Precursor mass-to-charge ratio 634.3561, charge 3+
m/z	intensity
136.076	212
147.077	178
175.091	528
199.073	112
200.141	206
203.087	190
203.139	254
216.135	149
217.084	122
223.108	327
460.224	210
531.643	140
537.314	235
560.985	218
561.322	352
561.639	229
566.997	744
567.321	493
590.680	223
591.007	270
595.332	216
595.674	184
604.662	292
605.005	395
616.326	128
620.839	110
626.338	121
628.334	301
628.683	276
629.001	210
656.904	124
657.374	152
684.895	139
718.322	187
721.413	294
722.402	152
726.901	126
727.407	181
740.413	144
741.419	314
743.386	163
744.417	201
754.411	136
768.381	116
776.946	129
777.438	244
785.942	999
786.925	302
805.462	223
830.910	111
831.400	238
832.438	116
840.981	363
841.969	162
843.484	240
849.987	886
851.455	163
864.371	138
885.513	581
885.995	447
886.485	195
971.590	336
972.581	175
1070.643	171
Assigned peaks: 203.139 [y2]; 971.590 [y8]; 656.904 [y11++]; 721.413 [y12++]; 849.987 [y14++]; 566.997 [y14+++]; 885.513 [y15++]; 590.680 [y15+++]; 203.087 [b2]; 460.224 [b4]; 831.400 [b7]; 657.374 [b11++]; 785.942 [b13++]; 727.407 [y6-NH3]; 776.946 [y13-H2O++]; 777.438 [y13-NH3++]; 840.981 [y14-H2O++]; 175.091 [a2]; 628.683 [parent-NH3+++]
Candidates:
#1 MAKEEELVKVREKQLA (0.99)
Modified residues: none
Formula: C82H145N23O26S
Calculated monoisotopic mass: 1900.0452 Da
Error: +0.7 ppm
Backbone bonds with an ion: 9 of 15
Source protein: Myosin-9 (MYH9, P35579)
Protein positions: 848-863

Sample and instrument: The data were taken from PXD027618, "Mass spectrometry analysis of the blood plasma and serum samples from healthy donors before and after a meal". Origin (species): Homo sapiens. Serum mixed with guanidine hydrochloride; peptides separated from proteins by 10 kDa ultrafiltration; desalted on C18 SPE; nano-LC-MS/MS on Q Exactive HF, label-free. Experimental condition: material: blood serum; clinical group: healthy; extract: endogenous peptides (below 10 kDa ultrafiltrate, C18 desalted). There was no protease digestion in this experiment. The spectra were recorded on Q Exactive HF.